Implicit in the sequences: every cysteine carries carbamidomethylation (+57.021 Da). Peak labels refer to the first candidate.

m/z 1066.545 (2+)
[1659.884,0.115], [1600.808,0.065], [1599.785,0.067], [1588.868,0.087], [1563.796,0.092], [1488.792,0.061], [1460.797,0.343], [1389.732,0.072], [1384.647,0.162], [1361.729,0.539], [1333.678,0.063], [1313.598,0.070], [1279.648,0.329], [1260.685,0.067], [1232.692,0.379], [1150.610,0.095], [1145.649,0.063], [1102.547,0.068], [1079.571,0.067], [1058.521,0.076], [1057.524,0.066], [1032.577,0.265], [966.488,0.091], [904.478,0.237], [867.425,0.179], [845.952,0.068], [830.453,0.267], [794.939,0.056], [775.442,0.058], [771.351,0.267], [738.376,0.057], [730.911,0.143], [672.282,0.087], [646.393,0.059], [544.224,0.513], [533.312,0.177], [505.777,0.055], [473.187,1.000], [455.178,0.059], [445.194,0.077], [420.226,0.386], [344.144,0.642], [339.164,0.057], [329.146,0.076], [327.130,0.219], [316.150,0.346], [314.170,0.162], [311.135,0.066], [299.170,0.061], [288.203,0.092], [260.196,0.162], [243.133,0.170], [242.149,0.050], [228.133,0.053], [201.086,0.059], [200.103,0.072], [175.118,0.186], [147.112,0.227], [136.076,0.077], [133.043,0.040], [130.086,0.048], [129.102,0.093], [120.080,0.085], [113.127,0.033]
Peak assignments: y1-H2O = 129.102, y1-NH3 = 130.086, imm(C(cam)) = 133.043, y1 = 147.112, internal AQ = 200.103, internal EA = 201.086, internal QV = 228.133, internal LE = 243.133, y2 = 260.196, internal AQV = 299.170, internal EAQ-H2O = 311.135, internal LEA = 314.170, a3 = 316.150, internal EAQ = 329.146, b3 = 344.144, y3 = 420.226, a4 = 445.194, b4-H2O = 455.178, b4 = 473.187, y4 = 533.312, b5 = 544.224, y5 = 646.393, b6 = 672.282, y12++ = 730.911, b7 = 771.351, y6 = 775.442, y13++ = 794.939, y14++ = 830.453, y7 = 904.478, y8 = 1032.577, precursor-H2O++ = 1057.524, y9 = 1145.649, y10 = 1232.692, y11 = 1361.729, y12 = 1460.797, y13 = 1588.868, b14 = 1599.785, y14 = 1659.884
Assignment: (fo)-SDLEAQVESLKEELLCLK
Chance of being right: 0.40
Alternatives: (fo)-SDLEAQVESLKEELICLK [0.40]; S(fo)DLEAQVESLKEELLCLK [0.10]
Precursor neutral mass: 2131.075 Da

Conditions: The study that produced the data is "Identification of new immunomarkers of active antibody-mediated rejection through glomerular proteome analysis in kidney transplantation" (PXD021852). This sample is of Homo sapiens origin. Digested with trypsin. Instrument of acquisition: Orbitrap Fusion Lumos.